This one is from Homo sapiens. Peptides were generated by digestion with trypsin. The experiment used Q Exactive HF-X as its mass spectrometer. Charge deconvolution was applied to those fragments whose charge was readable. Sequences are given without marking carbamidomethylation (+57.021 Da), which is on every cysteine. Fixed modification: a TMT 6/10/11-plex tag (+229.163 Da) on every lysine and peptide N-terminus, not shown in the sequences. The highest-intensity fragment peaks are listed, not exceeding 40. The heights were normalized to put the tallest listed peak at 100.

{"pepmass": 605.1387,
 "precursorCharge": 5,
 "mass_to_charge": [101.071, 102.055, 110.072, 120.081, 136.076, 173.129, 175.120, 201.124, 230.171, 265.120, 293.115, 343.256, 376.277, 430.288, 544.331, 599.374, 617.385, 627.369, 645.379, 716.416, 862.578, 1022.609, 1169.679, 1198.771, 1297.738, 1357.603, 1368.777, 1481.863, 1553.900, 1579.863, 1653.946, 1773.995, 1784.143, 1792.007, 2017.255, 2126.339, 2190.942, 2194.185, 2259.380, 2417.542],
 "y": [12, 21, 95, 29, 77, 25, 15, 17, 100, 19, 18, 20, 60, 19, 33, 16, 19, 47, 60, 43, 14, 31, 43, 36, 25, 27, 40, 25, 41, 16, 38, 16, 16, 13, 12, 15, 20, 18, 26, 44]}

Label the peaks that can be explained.
- 101.071: Imm-Q
- 102.055: Imm-E
- 110.072: Imm-H
- 120.081: Imm-F
- 173.129: IS-CO internal
- 201.124: IS internal
- 230.171: whole tag
- 343.256: b1
- 376.277: y1
- 430.288: b2
- 544.331: b3
- 617.385: a4
- 627.369: b4-H2O
- 645.379: b4
- 716.416: b5
- 862.578: y3
- 1022.609: y4
- 1169.679: y5
- 1297.738: y6
- 1368.777: y7
- 1481.863: y8
- 1653.946: y10

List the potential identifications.
ISNTAISISDHTALAQFCKEK
Chance of being right: 99%

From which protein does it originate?
Trifunctional purine biosynthetic protein adenosine-3 (GART, P22102), residues 45 to 65.

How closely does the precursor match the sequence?
m/z (calc) = 605.1387; error = -0.1 ppm.

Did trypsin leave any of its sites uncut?
1 missed: after K19.